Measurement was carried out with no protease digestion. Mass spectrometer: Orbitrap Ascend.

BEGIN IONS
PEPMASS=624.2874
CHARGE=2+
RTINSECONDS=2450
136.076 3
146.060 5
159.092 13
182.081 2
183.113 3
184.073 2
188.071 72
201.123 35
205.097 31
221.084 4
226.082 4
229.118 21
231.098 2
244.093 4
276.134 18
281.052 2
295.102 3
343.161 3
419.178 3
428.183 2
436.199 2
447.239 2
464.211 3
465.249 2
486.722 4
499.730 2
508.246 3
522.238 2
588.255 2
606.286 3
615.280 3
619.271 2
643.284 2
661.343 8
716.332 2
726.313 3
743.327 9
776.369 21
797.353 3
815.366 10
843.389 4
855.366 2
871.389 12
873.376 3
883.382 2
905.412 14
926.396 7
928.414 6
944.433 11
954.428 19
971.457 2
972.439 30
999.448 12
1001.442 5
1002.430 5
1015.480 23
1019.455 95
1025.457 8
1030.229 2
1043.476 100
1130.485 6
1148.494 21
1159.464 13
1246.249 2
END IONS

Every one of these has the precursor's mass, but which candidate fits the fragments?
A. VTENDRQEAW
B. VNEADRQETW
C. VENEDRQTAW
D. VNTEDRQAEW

Answer: C (VENEDRQTAW). How many b and y ions does each candidate match? 9 for A, 6 for B, 16 for C and 5 for D.

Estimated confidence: 0.99
Explained peaks: 159.09: imm. W, 201.12: a2+, 205.10: y1+, 226.08: int. EN-H2O, 229.12: b2+, 244.09: int. EN, 276.13: y2+, 343.16: b3+, 436.20: b7++, 486.72: b8++, 522.24: b9++, 615.28: prec-H2O++, 661.34: y5+, 743.33: b6+, 776.37: y6+, 871.39: b7+, 905.41: y7+, 954.43: b8-H2O+, 972.44: b8+, 1001.44: y8-H2O+, 1002.43: y8-NH3+, 1015.48: a9+, 1019.46: y8+, 1025.46: b9-H2O+, 1043.48: b9+, 1130.49: y9-H2O+, 1148.49: y9+